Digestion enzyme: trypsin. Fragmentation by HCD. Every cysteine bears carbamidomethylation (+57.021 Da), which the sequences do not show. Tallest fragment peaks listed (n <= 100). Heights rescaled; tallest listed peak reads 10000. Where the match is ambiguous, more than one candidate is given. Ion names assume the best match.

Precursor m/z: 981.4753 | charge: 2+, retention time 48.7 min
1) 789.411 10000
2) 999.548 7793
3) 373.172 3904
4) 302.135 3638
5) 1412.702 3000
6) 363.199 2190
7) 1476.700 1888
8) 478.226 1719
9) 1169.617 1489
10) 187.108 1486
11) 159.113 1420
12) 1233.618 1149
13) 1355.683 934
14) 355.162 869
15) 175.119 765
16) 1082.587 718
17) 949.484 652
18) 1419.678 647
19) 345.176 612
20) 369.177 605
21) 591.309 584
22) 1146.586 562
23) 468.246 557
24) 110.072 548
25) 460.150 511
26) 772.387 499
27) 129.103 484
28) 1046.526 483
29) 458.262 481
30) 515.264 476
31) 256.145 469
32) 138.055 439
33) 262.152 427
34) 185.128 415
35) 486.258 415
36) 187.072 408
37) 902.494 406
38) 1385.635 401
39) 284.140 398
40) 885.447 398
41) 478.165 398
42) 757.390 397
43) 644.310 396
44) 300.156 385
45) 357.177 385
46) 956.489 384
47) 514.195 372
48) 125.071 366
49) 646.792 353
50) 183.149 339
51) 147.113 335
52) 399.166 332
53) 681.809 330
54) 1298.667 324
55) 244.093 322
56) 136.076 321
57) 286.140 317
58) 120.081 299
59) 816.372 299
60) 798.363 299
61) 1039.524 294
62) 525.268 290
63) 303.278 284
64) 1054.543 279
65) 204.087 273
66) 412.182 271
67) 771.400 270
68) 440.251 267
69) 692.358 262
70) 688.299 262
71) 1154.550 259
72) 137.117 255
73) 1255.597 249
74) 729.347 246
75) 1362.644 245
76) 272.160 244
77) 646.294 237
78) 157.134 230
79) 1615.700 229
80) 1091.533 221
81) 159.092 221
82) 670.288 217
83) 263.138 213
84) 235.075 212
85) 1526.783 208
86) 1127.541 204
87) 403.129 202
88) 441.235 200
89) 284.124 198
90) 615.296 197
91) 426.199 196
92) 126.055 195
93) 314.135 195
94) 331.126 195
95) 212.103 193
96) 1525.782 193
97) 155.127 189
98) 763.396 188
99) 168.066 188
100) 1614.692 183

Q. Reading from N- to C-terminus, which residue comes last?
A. Arginine, i.e. R.

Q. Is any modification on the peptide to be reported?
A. Yes. To report: oxidation on M10.

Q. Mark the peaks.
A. y1 (175.12) | y2 (262.15) | y3 (363.20) | y4 (478.23) | y5 (591.31) | y6 (692.36) | y7 (789.41) | y8 (902.49) | y9 (999.55) | y10 (1146.59) | y11 (1233.62) | y13 (1419.68) | y14 (1476.70) | b2 (187.11) | b3 (302.14) | b4 (373.17) | b5 (486.26) | b8 (729.35) | b9 (816.37) | y7-18 (771.40) | y7-17 (772.39) | y10-64 (1082.59) | y11-64 (1169.62) | y12-64 (1298.67) | y13-64 (1355.68) | y14-64 (1412.70) | y15-64 (1525.78) | b3-18 (284.12) | b4-18 (355.16) | b5-18 (468.25) | b6-18 (525.27) | b9-18 (798.36) | a2 (159.11) | a4 (345.18) | a5 (458.26) | parent-64^2+ (949.48) | internal-AI-28 (157.13) | internal-AI (185.13) | internal-DA (187.07) | internal-SM(+15.99) (235.08) | internal-GGE (244.09) | internal-VDA (286.14) | internal-DAI (300.16) | internal-GGES (331.13) | internal-DAIG (357.18) | internal-PTIDTS (615.30) | y15-64 13C (1526.78)

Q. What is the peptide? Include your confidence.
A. SVDAIGGESM(+15.99)PIPTIDTSR
Conf.: 99%

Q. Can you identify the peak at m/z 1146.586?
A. Peak m/z 1146.586 -> y10: the last 10 residues (MPIPTIDTSR), charge 1+.

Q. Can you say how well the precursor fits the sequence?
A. Taking 981.4779 as the calculated m/z, the error equals -2.6 ppm.